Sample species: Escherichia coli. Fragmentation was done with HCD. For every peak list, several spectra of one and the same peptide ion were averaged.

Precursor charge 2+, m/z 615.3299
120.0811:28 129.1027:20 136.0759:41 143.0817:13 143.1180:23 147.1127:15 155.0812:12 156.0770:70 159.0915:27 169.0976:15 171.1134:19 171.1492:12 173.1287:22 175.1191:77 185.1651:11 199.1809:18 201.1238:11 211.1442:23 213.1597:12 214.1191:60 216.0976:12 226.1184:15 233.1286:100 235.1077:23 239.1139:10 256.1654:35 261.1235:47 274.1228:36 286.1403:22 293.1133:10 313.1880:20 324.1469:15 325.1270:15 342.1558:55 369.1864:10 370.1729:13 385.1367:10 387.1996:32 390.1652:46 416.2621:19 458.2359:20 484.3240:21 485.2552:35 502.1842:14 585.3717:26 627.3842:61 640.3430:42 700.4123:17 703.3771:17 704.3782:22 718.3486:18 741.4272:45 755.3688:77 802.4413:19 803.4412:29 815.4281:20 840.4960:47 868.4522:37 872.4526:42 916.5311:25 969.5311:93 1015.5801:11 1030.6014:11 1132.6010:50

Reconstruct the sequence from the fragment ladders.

Given a precursor m/z of 615.3299 and a charge of 2+, the neutral mass equals 1228.645 Da.

In the y series, reading runs from the C-terminus and begins at water plus a proton (19.018):
y1 175.1191: +156.1013 = R
y ion 627.3842: +452.2651 = a stretch of undetermined residues
y ion 741.4272: +114.0430 = N
y ion 840.4960: +99.0688 = V
y ion 969.5311: +129.0351 = E
y ion 1132.6010: +163.0699 = Y
Between the last y ion and the whole peptide (MH+): 97.05 = P

Starting from a proton (1.007), the b series reads from the N-terminus:
b2 261.1235: +260.1162 = a gap (could be L/I + M(+15.99), or P + Y, in either order)
b3 390.1652: +129.0417 = E

So far the sequence reads PYEVN[gap 452.2651]R, with masses in place of the unread parts.

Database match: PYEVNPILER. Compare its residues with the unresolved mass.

452.2651 = PILE (calculated 452.263)
Whole peptide: calculated 1228.645 Da, measured 1228.645.

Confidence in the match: firm, 99%
Peak identities:
| m/z | ion |
|---|---|
| 175.1191 | y1 +R |
| 627.3842 | y5 |
| 741.4272 | y6 +N |
| 840.4960 | y7 +V |
| 969.5311 | y8 +E |
| 1132.6010 | y9 +Y |
| 261.1235 | b2 +PY |
| 390.1652 | b3 +E |
| 233.1286 | a2 |
| 136.0759 | imm(Y) |